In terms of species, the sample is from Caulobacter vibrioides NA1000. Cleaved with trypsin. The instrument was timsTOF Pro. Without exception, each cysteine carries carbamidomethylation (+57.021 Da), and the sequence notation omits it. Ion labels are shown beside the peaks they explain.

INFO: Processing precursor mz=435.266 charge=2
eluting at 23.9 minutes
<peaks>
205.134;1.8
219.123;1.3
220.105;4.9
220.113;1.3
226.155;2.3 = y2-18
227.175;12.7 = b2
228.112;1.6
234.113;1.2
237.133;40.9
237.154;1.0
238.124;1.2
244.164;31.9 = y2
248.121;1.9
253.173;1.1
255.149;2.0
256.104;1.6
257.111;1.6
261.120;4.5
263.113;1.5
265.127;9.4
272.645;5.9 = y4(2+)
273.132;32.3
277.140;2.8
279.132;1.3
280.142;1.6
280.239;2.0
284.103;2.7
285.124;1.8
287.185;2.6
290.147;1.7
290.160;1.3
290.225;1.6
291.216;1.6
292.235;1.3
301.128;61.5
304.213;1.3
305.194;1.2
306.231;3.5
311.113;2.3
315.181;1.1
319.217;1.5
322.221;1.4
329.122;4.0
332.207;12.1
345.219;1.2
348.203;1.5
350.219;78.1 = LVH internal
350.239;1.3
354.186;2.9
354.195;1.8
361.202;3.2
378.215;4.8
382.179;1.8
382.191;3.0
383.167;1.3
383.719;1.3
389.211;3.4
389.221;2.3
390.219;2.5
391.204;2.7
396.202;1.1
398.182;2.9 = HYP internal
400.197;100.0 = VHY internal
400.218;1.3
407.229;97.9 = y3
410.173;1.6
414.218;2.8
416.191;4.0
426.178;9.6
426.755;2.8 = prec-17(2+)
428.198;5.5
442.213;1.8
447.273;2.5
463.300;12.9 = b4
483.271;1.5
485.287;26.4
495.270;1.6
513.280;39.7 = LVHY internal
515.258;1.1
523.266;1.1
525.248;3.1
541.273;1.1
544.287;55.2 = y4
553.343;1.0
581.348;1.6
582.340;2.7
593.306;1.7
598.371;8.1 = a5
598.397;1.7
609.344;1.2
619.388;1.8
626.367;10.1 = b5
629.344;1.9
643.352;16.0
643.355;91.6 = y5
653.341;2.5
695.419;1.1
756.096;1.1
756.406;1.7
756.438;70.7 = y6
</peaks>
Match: LLVHYPK - very high, 98%
Theoretical neutral mass: 868.5171 Da; Explained intensity: 63%; Protein: Protein translocase subunit SecY (secY, A0A0H3C710); Residues: 247-253; Observed mass: 868.517 Da